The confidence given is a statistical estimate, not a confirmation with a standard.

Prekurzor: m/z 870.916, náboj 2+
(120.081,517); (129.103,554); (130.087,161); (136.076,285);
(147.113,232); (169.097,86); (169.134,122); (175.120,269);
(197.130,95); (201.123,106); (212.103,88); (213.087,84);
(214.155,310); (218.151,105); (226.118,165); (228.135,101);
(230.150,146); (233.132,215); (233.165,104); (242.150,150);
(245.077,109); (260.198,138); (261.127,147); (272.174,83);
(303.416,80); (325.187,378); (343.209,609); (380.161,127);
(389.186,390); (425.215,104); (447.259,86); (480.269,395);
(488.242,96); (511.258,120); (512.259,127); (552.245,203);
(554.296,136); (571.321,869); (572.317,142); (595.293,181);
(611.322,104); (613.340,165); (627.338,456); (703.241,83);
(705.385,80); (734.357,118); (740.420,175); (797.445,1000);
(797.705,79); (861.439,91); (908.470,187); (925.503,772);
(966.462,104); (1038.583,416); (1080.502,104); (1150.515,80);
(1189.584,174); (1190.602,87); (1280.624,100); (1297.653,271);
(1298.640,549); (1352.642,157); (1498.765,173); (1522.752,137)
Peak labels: 120.081 -> immonium F, 136.076 -> immonium Y, 169.097 -> PA internal, 175.120 -> y1+, 197.130 -> b2-CH4SO+, 214.155 -> LQ-CO internal, 233.132 -> a2+, 242.150 -> LQ internal, 261.127 -> b2+, 325.187 -> b3-CH4SO+, 343.209 -> y3+, 389.186 -> b3+, 480.269 -> y4+, 552.245 -> b4+, 595.293 -> y10++, 627.338 -> y5+, 703.241 -> b5+, 740.420 -> y6+, 797.445 -> y7+, 908.470 -> y8-NH3+, 925.503 -> y8+, 1038.583 -> y9+, 1189.584 -> y10+, 1352.642 -> y11+
Best candidate: M[Oxidation]LQYC[Trioxidation]LQGLFHPAR (very likely, 90%)
Elemental formula: C76H117N21O22S2
Share of listed intensity explained: 54%
Bond coverage: 11 of 13
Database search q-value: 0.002
Source protein: Splicing factor 3B subunit 1 (SF3B1, O75533)
Organism: Homo sapiens

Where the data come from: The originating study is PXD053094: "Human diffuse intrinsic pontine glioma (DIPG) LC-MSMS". Taxonomy: Homo sapiens. Recorded for this sample: material: anti-Flag immunoprecipitate from whole-cell lysate; extract: Flag affinity pull-down, SDS-PAGE gel bands. Enzyme used for proteolysis: trypsin. Run on Q Exactive HF, fragmented with HCD.